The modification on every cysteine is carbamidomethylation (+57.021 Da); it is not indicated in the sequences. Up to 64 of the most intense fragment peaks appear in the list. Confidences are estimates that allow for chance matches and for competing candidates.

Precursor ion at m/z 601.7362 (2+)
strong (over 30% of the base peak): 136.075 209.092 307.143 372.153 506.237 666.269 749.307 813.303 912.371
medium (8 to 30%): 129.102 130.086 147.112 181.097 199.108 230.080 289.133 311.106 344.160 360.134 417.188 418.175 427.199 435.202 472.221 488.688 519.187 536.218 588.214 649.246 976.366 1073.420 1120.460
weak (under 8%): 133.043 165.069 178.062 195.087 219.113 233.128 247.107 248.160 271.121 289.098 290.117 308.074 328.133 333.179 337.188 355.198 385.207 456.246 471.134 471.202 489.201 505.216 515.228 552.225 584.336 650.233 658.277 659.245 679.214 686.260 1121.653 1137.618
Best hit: EPYM[+15.9949]CAQCK (prob. 0.99)
PTMs: oxidation on M4
Chemical formula: C48H75N13O17S3
Calculated mass: 1201.4566 Da
Error: +1.0 ppm
Cleavages seen: 8 of 8
Measured neutral mass: 1201.458 Da
Order not shown by the fragments: none
Marked peaks: 147.112 is y1, 307.143 is y2, 435.202 is y3, 506.237 is y4, 666.269 is y5, 813.303 is y6, 976.366 is y7, 488.688 is y7(2+), 1073.420 is y8, 129.102 is y1-H2O, 130.086 is y1-NH3, 289.133 is y2-H2O, 290.117 is y2-NH3, 417.188 is y3-H2O, 418.175 is y3-NH3, 649.246 is y5-NH3, 749.307 is y6-CH4SO, 912.371 is y7-CH4SO, 209.092 is b2-H2O, 372.153 is b3-H2O, 519.187 is b4-H2O, 679.214 is b5-H2O, 199.108 is a2, 289.098 is int(QC), 308.074 is int(M[+15.9949]C), 311.106 is int(YM[+15.9949]), 360.134 is int(CAQ), 471.134 is int(YM[+15.9949]C), 133.043 is immonium C(cam), 136.075 is immonium Y

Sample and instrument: For digestion, trypsin was used. Data acquired on Orbitrap Fusion Lumos.